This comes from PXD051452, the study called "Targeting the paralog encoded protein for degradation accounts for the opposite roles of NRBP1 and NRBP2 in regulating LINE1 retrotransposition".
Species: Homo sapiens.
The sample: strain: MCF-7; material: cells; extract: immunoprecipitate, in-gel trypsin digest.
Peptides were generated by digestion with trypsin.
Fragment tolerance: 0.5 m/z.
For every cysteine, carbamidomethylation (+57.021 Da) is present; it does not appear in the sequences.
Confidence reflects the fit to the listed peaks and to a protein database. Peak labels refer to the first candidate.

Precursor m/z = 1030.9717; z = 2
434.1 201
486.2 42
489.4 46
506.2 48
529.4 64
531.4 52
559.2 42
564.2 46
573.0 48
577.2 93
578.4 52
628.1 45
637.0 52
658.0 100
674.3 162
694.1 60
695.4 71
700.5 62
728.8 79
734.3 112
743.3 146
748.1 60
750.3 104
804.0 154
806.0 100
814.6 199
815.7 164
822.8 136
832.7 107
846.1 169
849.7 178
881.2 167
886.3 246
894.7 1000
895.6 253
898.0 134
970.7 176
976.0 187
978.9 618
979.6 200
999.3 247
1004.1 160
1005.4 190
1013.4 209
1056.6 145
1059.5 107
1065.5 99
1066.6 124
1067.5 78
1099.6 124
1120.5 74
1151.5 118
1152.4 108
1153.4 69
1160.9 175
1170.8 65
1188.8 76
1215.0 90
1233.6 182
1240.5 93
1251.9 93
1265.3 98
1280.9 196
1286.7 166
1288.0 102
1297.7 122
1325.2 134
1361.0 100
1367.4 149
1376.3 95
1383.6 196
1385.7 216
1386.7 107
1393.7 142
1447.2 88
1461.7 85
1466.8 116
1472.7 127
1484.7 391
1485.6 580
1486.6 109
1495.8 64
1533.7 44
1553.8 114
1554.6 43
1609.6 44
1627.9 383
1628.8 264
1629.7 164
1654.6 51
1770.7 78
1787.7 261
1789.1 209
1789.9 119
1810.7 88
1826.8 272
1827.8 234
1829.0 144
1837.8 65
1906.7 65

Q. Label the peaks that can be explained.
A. y4 434.1 | y5 +E(me) 577.2 | y10 1005.4 | y12 +DI 1233.6 | y14 +ID 1461.7 | y17 +HDI 1826.8 | b9 1056.6 | b12++ +NSG 658.0 | b13 +A 1385.7 | b14 +V 1484.7 | b15 +E(me) 1627.9 | b15++ 814.6 | b16 +C 1787.7 | b16++ 894.7 | b18++ +PA 978.9 | y5-H2O 559.2 | b6-H2O 695.4 | b11-NH3 1240.5 | b14-H2O 1466.8 | b15-H2O 1609.6 | b16-NH3 1770.7 | b13 M+1 1386.7 | b15 M+1 1628.8 | y17 M+1 1827.8

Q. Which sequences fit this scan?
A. HPHDIIDDINSGAVE(me)CPAS [fairly high]

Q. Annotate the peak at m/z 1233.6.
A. The ion y12 accounts for m/z 1233.6: the last 12 residues (DINSGAVECPAS), charge 1+.

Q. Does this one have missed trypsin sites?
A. There are none.

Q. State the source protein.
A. Large ribosomal subunit protein uL11 (RPL12, P30050), residues 147 to 165.

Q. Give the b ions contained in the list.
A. b9, b12, b13, b14, b15, b16 and b18.